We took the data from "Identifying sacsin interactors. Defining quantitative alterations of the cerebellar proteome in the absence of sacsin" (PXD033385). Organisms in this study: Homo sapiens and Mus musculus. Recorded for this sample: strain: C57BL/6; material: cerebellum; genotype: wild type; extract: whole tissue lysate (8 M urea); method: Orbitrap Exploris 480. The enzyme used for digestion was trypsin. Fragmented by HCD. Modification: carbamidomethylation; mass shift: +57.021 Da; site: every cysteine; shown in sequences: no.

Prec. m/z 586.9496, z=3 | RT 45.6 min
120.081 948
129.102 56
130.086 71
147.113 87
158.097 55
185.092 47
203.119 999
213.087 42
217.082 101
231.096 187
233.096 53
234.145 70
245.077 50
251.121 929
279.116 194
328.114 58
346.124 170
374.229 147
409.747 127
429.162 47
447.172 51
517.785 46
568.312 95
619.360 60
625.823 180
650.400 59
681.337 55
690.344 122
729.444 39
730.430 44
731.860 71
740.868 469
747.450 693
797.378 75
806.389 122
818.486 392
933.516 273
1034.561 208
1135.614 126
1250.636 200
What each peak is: y_1 +K at 147.113; y_2 +S at 234.145; y_5 +FRL at 650.400; y_6 +P at 747.450; y_6 2+ at 374.229; y_7 +A at 818.486; y_7 2+ at 409.747; y_8 +D at 933.516; y_9 +T at 1034.561; y_9 2+ at 517.785; y_10 +T at 1135.614; y_10 2+ at 568.312; y_11 +D at 1250.636; y_11 2+ at 625.823; y_12 2+ +E at 690.344; y_13 2+ +T at 740.868; y_14 2+ +M at 806.389; b_2 +FM at 279.116; y_1-H2O at 129.102; y_1-NH3 at 130.086; y_6-H2O at 729.444; y_6-NH3 at 730.430; y_12-H2O 2+ at 681.337; y_13-H2O 2+ at 731.860; y_14-H2O 2+ at 797.378; a_2 at 251.121; internal TE-H2O at 213.087; internal DT at 217.082; internal TE at 231.096; internal MT at 233.096; internal ED at 245.077; internal TED-H2O at 328.114; internal TED at 346.124; internal TEDT at 447.172; imm(F) at 120.081
Proposed peptide: FMTEDTTDAPFRLSK (confidence 0.99)
Modifications: none
Error: -1.4 ppm
Intensity explained: 85%
Backbone bonds with an ion: 12 of 14
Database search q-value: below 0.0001
Source protein: Leukocyte elastase inhibitor A (Serpinb1a, Q9D154)
Location: 175-189
Species: Mus musculus
Order taken from the database: F11-L13